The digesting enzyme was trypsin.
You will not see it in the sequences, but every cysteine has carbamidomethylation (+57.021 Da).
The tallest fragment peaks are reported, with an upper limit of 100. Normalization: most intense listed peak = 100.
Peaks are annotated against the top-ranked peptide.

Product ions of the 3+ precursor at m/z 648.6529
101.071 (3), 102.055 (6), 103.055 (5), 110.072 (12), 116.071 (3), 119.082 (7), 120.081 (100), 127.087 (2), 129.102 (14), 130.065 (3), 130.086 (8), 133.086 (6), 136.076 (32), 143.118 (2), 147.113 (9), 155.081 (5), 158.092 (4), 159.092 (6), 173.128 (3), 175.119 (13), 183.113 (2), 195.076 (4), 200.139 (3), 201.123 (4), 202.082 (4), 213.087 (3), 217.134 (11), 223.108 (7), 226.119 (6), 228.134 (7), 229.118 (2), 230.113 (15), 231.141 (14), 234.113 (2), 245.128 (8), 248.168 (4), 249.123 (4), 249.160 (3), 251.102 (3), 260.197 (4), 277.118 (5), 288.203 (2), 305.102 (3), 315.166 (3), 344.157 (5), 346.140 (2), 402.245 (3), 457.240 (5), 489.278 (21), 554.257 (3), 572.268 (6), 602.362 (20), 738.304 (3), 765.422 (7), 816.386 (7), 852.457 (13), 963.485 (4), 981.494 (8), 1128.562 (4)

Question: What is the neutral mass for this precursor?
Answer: Result 1942.937 Da; calc: (m/z − 1.00728) × 3.

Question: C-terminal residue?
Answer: That is arginine (R).

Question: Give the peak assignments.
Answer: 120.081 (imm. F); 136.076 (imm. Y); 489.278 (y4); 602.362 (y5); 230.113 (b2); 852.457 (y7); 175.119 (y1); 217.134 (int PF-CO); 981.494 (y8); 245.128 (int PF); 223.108 (int SY-CO); 765.422 (y6); 228.134 (int NL); 816.386 (b7); 102.055 (imm. E); 572.268 (b5); 344.157 (b3); 277.118 (int FE); 457.240 (b4); 202.082 (int SN); 1128.562 (y9); 201.123 (int IS); 249.123 (int FE-CO); 963.485 (y8-H2O); 158.092 (y1-NH3); 173.128 (int IS-CO); 402.245 (y3); 200.139 (int NL-CO); 213.087 (b2-NH3); 101.071 (imm. Q); 554.257 (b5-H2O); 315.166 (int ISN); 251.102 (int SY); 288.203 (y2); 183.113 (int IS-H2O); 229.118 (int LD)

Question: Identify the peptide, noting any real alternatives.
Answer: TQNLDPFFESYISNLR
Certainty: confident